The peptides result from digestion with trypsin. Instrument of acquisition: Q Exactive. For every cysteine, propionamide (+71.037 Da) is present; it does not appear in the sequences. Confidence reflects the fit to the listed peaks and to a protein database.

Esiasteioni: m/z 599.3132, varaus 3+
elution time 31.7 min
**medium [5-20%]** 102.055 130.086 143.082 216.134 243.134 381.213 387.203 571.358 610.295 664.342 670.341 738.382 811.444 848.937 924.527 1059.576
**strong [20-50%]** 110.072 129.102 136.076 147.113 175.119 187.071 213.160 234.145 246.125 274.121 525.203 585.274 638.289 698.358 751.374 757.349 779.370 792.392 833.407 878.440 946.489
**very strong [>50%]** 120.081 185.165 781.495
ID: VLGNTDHIIYTSTFSK (99%)
PTMs: none
Elemental formula: C81H126N20O26
Error: +1.4 ppm
Bonds covered: 9 of 15
Order not fixed by the main ion series: G3-H7, T11-T13
Fragment assignments: {"a2": 185.165, "immonium F": 120.081, "y8": 946.489, "y14(2+)": 792.392, "y2": 234.145, "immonium H": 110.072, "y1-18": 129.102, "y7": 833.407, "y1": 147.113, "immonium Y": 136.076, "b2": 213.160, "y3": 381.213, "y15(2+)": 848.937, "y1-17": 130.086, "y9": 1059.576, "y6": 670.341, "y2-18": 216.134}